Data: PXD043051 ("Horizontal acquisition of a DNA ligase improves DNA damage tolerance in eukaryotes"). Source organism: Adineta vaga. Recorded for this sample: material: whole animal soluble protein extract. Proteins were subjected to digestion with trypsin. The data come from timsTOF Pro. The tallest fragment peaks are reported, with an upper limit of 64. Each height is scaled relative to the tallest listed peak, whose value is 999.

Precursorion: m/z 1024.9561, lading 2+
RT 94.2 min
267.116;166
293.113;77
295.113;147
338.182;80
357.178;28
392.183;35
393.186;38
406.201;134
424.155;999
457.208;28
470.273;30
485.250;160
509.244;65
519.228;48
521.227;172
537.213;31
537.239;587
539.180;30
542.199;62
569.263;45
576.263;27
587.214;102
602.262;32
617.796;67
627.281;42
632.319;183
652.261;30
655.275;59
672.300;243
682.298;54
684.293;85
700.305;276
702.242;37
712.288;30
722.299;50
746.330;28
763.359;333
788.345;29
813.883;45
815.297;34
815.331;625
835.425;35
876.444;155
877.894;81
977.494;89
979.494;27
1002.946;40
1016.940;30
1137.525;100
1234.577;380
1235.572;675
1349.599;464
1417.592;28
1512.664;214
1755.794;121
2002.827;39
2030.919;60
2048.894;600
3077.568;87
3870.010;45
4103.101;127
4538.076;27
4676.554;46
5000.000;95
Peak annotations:
* 338.182 = y2 +YR
* 485.250 = y3 +F
* 632.319 = y4 +F
* 763.359 = y5 +M
* 876.444 = y6 +I
* 977.494 = y7 +T
* 1137.525 = y8 +C(+57.02)
* 569.263 = y8²⁺
* 1234.577 = y9 +P
* 617.796 = y9²⁺
* 1349.599 = y10 +D
* 1512.664 = y11 +Y
* 877.894 = y13²⁺ +EL
* 295.113 = b2 +MY
* 424.155 = b3 +E
* 537.239 = b4 +L
* 700.305 = b5 +Y
* 815.331 = b6 +D
* 1417.592 = b11
* 746.330 = y5-NH3
* 519.228 = b4-H2O
* 682.298 = b5-H2O
* 267.116 = a2
* 509.244 = a4
* 2048.894 = precursor
* 293.113 = int(YE)
* 392.183 = int(LYD)
* 406.201 = int(YEL)
* 521.227 = int(ELYD)
Best candidate: MYELYDPC(+57.02)TIMFFYR (99%)
Modified residues: carbamidomethylation on C8 | Elemental formula: C96H133N19O25S3 | Precursor error: +4.6 ppm | Matched intensity: 72% | Backbone bonds with an ion: 12 of 14 | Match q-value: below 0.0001 | Observed mass: 2047.898 Da | Order taken from the database: M1-Y2, Y14-R15